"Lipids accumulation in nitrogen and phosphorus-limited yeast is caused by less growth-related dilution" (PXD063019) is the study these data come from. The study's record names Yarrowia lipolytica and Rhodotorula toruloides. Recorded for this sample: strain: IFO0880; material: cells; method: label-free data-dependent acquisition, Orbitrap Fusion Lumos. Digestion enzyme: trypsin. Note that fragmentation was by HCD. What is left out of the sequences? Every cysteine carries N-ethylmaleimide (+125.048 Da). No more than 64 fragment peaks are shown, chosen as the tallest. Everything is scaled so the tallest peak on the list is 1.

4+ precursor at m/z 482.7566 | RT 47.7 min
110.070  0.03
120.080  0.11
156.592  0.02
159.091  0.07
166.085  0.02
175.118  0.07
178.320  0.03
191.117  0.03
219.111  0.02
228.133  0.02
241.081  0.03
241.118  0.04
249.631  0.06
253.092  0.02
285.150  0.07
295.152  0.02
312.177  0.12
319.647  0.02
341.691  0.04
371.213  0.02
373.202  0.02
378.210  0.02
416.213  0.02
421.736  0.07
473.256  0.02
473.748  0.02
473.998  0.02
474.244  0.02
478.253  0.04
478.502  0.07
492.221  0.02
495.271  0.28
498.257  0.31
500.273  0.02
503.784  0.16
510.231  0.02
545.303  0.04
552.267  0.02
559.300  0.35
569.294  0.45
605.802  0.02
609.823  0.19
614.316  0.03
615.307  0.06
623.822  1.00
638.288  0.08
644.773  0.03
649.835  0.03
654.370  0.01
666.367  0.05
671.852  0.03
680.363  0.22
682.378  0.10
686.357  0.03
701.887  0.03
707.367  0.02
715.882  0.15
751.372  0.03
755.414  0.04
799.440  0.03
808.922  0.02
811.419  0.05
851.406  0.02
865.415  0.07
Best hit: RVTRPMTFQELAWHR [very strong]
Elemental formula: C86H134N28O21S | Intensity explained: 77% | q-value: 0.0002 | Observed mass: 1926.997 Da | Order not fixed by the main ion series: R1-M6
Peak labels: 623.822 [b10 2+], 569.294 [y4], 559.300 [b9 2+], 498.257 [y3], 495.271 [b8 2+], 680.363 [b11 2+], 715.882 [b12 2+], 312.177 [y2], 120.080 [b2-NH3 2+], 682.378 [y5], 285.150 [y4 2+], 159.091 [immonium W], 478.502 [precursor-NH3 4+], 421.736 [b7 2+], 175.118 [y1], 615.307 [b10-NH3 2+], 249.631 [y3 2+], 811.419 [y6], 478.253 [precursor-H2O 4+], 341.691 [y5 2+], 241.118 [y3-NH3 2+], 110.070 [immonium H], 671.852 [b11-NH3 2+], 808.922 [b13 2+], 373.202 [b9 3+], 228.133 [y5 3+], 707.367 [b12-NH3 2+], 552.267 [y4-NH3], 416.213 [b10 3+], 295.152 [y2-NH3], 371.213 [b6 2+], 156.592 [y2 2+]